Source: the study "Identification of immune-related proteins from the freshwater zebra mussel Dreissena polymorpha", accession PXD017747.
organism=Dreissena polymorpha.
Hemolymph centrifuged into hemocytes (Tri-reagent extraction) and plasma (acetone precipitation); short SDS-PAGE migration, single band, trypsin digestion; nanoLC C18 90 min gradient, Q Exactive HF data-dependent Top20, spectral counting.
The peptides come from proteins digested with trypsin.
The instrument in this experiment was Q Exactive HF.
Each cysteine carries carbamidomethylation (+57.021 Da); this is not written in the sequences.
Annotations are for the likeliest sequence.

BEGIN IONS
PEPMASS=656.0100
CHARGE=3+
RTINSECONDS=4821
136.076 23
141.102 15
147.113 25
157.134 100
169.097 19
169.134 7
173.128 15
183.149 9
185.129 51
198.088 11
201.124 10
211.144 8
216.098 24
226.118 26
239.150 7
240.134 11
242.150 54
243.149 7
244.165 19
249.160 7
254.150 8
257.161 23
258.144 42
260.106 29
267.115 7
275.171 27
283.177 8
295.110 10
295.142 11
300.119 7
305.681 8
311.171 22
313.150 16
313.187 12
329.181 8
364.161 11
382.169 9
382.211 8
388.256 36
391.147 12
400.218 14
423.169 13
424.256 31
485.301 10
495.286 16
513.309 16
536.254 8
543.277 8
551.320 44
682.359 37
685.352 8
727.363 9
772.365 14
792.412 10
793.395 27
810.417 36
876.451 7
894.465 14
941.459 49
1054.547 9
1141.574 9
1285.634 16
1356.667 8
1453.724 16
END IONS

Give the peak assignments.
136.076 [Imm-Y] | 141.102 [internal PA-CO] | 147.113 [y1] | 157.134 [a2] | 169.097 [internal PA] | 173.128 [internal SL-CO] | 183.149 [internal LP-CO] | 185.129 [b2] | 198.088 [internal GAS-H2O] | 201.124 [internal SL] | 211.144 [internal LP] | 216.098 [internal GAS] | 226.118 [internal PAG] | 242.150 [b3] | 257.161 [y2-H2O] | 258.144 [y2-NH3] | 260.106 [internal MQ] | 267.115 [internal MY-CO] | 275.171 [y2] | 295.110 [internal MY] | 313.150 [internal PAGS] | 313.187 [b4] | 329.181 [internal LGAS] | 382.211 [b5-H2O] | 388.256 [y3] | 391.147 [internal MQM] | 400.218 [b5] | 423.169 [internal QMY] | 513.309 [b6] | 536.254 [internal QMYL] | 551.320 [y4] | 682.359 [y5] | 727.363 [y13^2] | 793.395 [y6-NH3] | 810.417 [y6] | 894.465 [b11-H2O] | 941.459 [y7] | 1054.547 [y8] | 1141.574 [y9] | 1285.634 [y11] | 1356.667 [y12] | 1453.724 [y13]

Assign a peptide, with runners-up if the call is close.
1) ALGASLPAGSSLMQMYLQK (firm, 99%)

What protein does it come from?
Vitellogenin domain-containing protein (DPMN_192633, A0A9D4BFA6), residues 834 to 852.

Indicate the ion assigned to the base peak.
The ion observed at m/z 157.134 is a2. It represents the first 2 residues (AL), charge 1+, minus CO.

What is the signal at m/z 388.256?
The peak at m/z 388.256 belongs to y3, i.e. the last 3 residues (LQK), charge 1+.